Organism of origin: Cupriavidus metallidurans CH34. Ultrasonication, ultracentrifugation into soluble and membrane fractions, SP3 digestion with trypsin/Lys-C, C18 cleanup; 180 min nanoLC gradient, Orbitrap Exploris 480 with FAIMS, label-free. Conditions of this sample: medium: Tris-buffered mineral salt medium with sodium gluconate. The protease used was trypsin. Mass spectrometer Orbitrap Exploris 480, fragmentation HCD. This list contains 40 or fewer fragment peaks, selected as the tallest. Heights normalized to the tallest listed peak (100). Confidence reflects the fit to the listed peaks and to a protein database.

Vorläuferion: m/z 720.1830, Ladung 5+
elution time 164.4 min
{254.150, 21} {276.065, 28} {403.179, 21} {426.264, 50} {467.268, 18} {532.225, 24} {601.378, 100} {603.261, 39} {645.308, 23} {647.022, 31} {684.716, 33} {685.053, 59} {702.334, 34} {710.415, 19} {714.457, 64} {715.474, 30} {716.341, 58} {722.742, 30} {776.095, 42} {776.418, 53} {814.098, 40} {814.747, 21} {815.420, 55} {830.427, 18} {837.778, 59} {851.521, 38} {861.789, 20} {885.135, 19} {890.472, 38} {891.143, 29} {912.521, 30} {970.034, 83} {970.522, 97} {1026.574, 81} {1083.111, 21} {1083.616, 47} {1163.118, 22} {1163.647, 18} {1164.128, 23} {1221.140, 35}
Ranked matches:
  ISSDIEAVLSAADC(cam)LIDFTRPEGTLAHLAVAK(cam)R, 70%
Observed mass: 3595.879 Da
Ion assignments: 601.378 (y5+) | 970.034 (y17++) | 1026.574 (y18++) | 714.457 (y6+) | 837.778 (y22+++) | 685.053 (y18+++ isotope) | 716.341 (b7+) | 815.420 (b8+) | 426.264 (y7++) | 1083.616 (y19++ isotope) | 814.098 (y21+++) | 851.521 (y7+) | 890.472 (y24+++) | 684.716 (y18+++) | 647.022 (y17+++) | 912.521 (y16++) | 276.065 (int(DC(cam))) | 645.308 (b6+) | 1163.118 (y20++) | 1083.111 (y19++) | 403.179 (b4+) | 710.415 (y13++)